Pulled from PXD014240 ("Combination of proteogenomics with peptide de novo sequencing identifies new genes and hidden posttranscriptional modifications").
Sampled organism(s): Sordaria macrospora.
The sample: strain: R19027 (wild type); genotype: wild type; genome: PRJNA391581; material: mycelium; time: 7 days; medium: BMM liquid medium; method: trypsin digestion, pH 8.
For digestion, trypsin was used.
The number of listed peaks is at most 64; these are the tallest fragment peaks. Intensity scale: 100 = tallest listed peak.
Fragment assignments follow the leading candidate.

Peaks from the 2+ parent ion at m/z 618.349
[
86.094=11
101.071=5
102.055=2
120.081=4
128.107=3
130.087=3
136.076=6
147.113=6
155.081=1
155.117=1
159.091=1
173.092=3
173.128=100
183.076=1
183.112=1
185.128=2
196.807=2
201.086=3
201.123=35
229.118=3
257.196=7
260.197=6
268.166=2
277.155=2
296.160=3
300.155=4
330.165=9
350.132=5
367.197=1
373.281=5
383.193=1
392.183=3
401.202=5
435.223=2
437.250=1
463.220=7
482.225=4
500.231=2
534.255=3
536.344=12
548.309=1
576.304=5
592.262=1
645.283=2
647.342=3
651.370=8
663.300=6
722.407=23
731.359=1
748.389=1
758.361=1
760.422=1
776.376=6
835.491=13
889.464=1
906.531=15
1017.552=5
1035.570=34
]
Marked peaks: y1 at 147.113, y2 at 260.197, y3 at 373.281, y4 at 536.344, y5 at 651.370, y6 at 722.407, y7 at 835.491, y8 at 906.531, y9 at 1035.570, b2 at 201.123, b3 at 330.165, b4 at 401.202, y1-NH3 at 130.087, y9-H2O at 1017.552, b2-H2O at 183.112, b4-H2O at 383.193, a2 at 173.128, int(EA-CO) at 173.092, int(EA-H2O) at 183.076, int(AL) at 185.128, int(EA) at 201.086, int(VE) at 229.118, int(YL) at 277.155, int(VEA) at 300.155, int(ADY) at 350.132, int(DYL) at 392.183, int(LADY) at 463.220, immonium L/I at 86.094, immonium E at 102.055, immonium Y at 136.076
Possible identities:
1. TVEALADYLIK, probability 0.99
Modified residues: none
Theoretical neutral mass: 1234.6809 Da
Share of listed intensity explained: 82%
Bonds covered: 9 of 10
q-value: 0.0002
Organism: Sordaria macrospora
Peptide ends: one end was not made by the enzyme